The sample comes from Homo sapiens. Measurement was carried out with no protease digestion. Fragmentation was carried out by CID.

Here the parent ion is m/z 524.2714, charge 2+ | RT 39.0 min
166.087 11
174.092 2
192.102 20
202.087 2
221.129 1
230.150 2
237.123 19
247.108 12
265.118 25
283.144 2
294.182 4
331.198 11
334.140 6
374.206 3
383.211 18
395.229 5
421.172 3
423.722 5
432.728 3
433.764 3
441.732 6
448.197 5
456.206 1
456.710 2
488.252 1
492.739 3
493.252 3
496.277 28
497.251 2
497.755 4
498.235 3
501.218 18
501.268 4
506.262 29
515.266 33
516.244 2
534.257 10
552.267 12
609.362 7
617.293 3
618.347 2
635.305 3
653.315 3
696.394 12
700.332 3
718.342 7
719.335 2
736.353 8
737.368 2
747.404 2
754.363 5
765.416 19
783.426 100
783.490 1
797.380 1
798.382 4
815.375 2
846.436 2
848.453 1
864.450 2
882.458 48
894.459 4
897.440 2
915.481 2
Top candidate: YTSSITTKF (99%)
Calculated monoisotopic mass: 1046.5284 Da
Explained intensity: 73%
Bonds covered: 7 of 8
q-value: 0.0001
Protein match: Calcium-independent phospholipase A2-gamma (PNPLA8, Q9NP80)
Neutral mass: 1046.528 Da
Annotation: 166.087 is y1 | 230.150 is internal TK | 237.123 is a2 | 247.108 is b2-H2O | 265.118 is b2 | 294.182 is y2 | 331.198 is internal TTK | 334.140 is b3-H2O | 383.211 is y7-H2O++ | 395.229 is y3 | 421.172 is b4-H2O | 432.728 is b8-H2O++ | 441.732 is b8++ | 496.277 is y4 | 515.266 is p-H2O++ | 534.257 is b5-H2O | 552.267 is b5 | 609.362 is y5 | 635.305 is b6-H2O | 653.315 is b6 | 696.394 is y6 | 736.353 is b7-H2O | 754.363 is b7 | 765.416 is y7-H2O | 783.426 is y7 | 864.450 is b8-H2O | 882.458 is b8